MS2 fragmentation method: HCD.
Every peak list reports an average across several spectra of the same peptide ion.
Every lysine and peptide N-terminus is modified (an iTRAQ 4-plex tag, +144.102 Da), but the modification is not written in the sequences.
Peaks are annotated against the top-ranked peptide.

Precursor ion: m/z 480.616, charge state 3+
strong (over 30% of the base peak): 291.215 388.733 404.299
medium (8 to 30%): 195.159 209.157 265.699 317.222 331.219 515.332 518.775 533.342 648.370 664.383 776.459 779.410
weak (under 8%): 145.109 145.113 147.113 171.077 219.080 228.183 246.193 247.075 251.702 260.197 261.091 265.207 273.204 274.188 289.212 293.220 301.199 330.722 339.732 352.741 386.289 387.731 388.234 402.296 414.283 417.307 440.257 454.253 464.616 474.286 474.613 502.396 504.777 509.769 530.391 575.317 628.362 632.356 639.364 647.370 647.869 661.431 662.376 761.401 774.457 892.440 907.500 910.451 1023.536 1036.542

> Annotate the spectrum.
291.215	y(1)
404.299	y(2)
533.342	y(3)
664.383	y(4)
779.410	y(5)
910.451	y(6)
1023.536	y(7)
417.307	b(1)
209.157	b(1)^2
530.391	b(2)
265.699	b(2)^2
661.431	b(3)
331.219	b(3)^2
776.459	b(4)
388.733	b(4)^2
907.500	b(5)
454.253	b(5)^2
1036.542	b(6)
518.775	b(6)^2
575.317	b(7)^2
273.204	y(1)-H2O
274.188	y(1)-NH3
386.289	y(2)-H2O
515.332	y(3)-H2O
761.401	y(5)-H2O
892.440	y(6)-H2O
509.769	b(6)-H2O^2
502.396	a(2)
474.613	precursor-H2O^3
219.080	MD-CO internal
247.075	MD internal
261.091	ME internal
145.109	tag ion

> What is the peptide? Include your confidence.
KLMDMELK
Confidence: high, 99%
Other possibilities: -

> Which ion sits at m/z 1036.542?
Peak m/z 1036.542 -> b(6): the first 6 residues (KLMDME), charge 1+.

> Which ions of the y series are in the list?
y1, y2, y3, y4, y5, y6 and y7.

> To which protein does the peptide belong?
High molecular weight rhoptry protein 2 (RhopH2, C0H571), residues 278 to 285.